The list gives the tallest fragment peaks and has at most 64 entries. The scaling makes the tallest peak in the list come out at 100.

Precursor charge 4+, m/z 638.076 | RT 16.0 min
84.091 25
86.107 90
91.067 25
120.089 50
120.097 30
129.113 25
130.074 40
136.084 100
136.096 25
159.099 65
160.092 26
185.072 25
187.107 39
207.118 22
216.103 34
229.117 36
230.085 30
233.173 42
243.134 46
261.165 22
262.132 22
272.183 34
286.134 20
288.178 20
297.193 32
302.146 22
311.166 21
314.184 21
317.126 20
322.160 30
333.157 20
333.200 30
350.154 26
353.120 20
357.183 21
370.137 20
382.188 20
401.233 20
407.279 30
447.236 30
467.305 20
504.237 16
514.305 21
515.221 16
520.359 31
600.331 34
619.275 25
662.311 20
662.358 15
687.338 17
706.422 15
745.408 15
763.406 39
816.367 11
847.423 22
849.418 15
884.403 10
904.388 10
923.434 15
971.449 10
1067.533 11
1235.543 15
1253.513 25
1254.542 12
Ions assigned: y4+ (520.359) | y5+ (706.422) | b6+ (600.331) | b7+ (763.406) | b8+ (923.434) | b11-H2O+ (1235.543)
Peptide: KGVIDSYC(+57.02)QSDVLNTYWLFLK (prob. 90%)
Mods: carbamidomethylation on C8 | Matched intensity: 9% | Backbone bonds with an ion: 5 of 20 | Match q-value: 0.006 | Order not fixed by the main ion series: K1-S6, Q9-Y16, L18-K21

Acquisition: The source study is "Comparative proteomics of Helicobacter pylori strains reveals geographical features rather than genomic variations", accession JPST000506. Sample conditions: organism: Helicobacter pylori. The proteins had been digested by trypsin.